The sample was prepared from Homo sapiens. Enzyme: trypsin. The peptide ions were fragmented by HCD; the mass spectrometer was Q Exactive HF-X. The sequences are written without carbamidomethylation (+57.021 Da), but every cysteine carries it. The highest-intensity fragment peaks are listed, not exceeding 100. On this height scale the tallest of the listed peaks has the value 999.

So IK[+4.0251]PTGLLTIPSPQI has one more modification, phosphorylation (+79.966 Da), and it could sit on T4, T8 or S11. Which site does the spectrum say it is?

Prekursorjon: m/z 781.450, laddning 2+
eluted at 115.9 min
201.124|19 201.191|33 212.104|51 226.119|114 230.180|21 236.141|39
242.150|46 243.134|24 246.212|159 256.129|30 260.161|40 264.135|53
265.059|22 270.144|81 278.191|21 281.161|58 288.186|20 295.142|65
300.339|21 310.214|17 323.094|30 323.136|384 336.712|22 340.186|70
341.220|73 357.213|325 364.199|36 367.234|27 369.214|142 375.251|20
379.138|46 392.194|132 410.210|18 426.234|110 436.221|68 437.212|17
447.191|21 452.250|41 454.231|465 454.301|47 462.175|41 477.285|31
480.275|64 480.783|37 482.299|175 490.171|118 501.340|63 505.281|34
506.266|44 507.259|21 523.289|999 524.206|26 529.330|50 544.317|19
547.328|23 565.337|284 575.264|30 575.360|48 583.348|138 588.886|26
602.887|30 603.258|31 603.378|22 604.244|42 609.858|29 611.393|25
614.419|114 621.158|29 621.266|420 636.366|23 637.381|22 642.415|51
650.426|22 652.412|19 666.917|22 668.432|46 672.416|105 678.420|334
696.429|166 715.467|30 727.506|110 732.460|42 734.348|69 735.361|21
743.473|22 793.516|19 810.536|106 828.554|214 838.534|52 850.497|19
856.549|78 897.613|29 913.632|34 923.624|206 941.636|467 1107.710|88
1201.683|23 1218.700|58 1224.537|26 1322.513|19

The site of modification is S11; the peptide is IK[+4.0251]PTGLLTIPS[+79.9663]PQI. The assignment to S11 agrees with y5 at 621.266, b8 at 828.554 and b9 at 941.636, while the assignment to T8 does not. The assignment to S11 agrees with y5 at 621.266, b8 at 828.554 and b9 at 941.636, while the assignment to T4 does not.

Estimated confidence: almost certain
Explained peaks: 226.119 [internal PQ], 230.180 [internal K[+4.0251]P], 242.150 [y2-H2O], 243.134 [y2-NH3], 246.212 [b2], 256.129 [internal PTG], 260.161 [y2], 265.059 [internal PS[+79.9663]], 340.186 [y3-NH3], 357.213 [y3], 369.214 [internal PTGL], 426.234 [y4-H3PO4], 482.299 [internal PTGLL], 490.171 [internal PS[+79.9663]PQ], 501.340 [b5], 523.289 [y5-H3PO4], 524.206 [y4], 583.348 [internal PTGLLT], 602.887 [b12-H3PO4++], 603.258 [y5-H2O], 604.244 [y5-NH3], 614.419 [b6], 621.266 [y5], 636.366 [y6-H3PO4], 666.917 [b13-H3PO4++], 727.506 [b7], 732.460 [parent-H3PO4++], 734.348 [y6], 810.536 [b8-H2O], 828.554 [b8], 850.497 [y8-H3PO4], 923.624 [b9-H2O], 941.636 [b9], 1107.710 [b11-H3PO4], 1218.700 [y12-H3PO4]